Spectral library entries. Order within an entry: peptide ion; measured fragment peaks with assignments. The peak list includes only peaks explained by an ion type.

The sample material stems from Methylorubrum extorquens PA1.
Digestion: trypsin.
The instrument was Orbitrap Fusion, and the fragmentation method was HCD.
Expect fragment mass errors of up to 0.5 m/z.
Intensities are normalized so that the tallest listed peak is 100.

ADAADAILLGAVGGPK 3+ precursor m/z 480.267
BEGIN PEAKS
• 159.06|5 a2
• 187.03|9 b2
• 226.26|10 y2-18
• 244.15|12 y2
• 258.13|14 b3
• 283.17|6 y3-18
• 301.19|12 y3 or a4
• 329.20|11 b4
• 358.32|19 y4
• 426.21|8 b5-18
• 444.21|12 b5
• 457.35|12 y5
• 515.31|15 b6
• 528.39|10 y6
• 585.43|100 y7
• 586.43|28 y7+i
• 628.44|17 b7
• 698.49|35 y8
• 699.52|11 y8+i
• 741.49|5 b8
END PEAKS
Est. probability: 0.99

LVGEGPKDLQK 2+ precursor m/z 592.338
BEGIN PEAKS
• 129.18|31 y1-18
• 147.14|26 y1
• 185.15|84 a2
• 213.24|25 b2
• 258.16|9 y2-17
• 270.15|15 b3
• 388.41|17 y3
• 438.19|14 b5-18
• 457.89|11 y8^2
• 486.34|100 y9^2
• 525.42|11 a6
• 536.03|50 y10^2
• 583.61|31 parent-18^2
• 728.51|10 y6
• 785.69|21 y7
• 796.52|12 b8
• 971.64|84 y9
• 972.64|14 y9+i
• 1037.77|27 b10
• 1038.88|9 b10+i
END PEAKS
Est. probability: 0.99